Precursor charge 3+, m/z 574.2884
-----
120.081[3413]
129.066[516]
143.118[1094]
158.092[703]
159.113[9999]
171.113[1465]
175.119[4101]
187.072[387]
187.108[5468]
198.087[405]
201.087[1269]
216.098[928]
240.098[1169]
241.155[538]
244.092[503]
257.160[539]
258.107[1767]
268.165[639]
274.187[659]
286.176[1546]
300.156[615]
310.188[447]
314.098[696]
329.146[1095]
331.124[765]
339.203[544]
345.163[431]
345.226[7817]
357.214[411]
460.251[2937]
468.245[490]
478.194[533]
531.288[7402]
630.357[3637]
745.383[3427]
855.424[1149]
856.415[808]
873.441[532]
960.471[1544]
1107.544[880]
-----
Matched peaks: 175.119: y1 +R, 274.187: y2 +V, 345.226: y3 +A, 460.251: y4 +D, 531.288: y5 +A, 630.357: y6 +V, 745.383: y7 +D, 873.441: y8 +Q, 960.471: y9 +S, 1107.544: y10 +F, 187.108: b2 +SV, 286.176: b3 +V, 357.214: b4 +A, 158.092: y1-NH3, 257.160: y2-NH3, 855.424: y8-H2O, 856.415: y8-NH3, 268.165: b3-H2O, 339.203: b4-H2O, 468.245: b5-H2O, 159.113: a2, 143.118: VA-CO internal, 171.113: VA internal, 187.072: AD internal, 198.087: SQ-H2O internal, 201.087: AE internal, 216.098: SQ internal, 240.098: EQ-H2O internal, 244.092: QD internal, 258.107: EQ internal, 300.156: VAE internal, 329.146: AEQ internal, 331.124: SQD internal, 478.194: FSQD internal, 120.081: imm(F)
Interpretation: SVVAEQFSQDVADAVR
Certainty: almost certain, 99%
PTMs: none
Molecular formula: C73H117N21O27
Mass error: +0.3 ppm
Intensity explained: 96%
From protein: Triosephosphate isomerase (tpiA, A0A0B6AIL8)
Organism: Priestia megaterium
Neutral mass: 1719.843 Da
Residues whose order the peaks leave open: S1-V2, E5-Q6

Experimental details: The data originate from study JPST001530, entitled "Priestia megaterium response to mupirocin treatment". Material from Priestia megaterium NBRC 15308 = ATCC 14581 was analysed. Experimental condition: strain: NBRC 15308 (ATCC 14581). Digestion enzyme: trypsin. The data come from Q Exactive.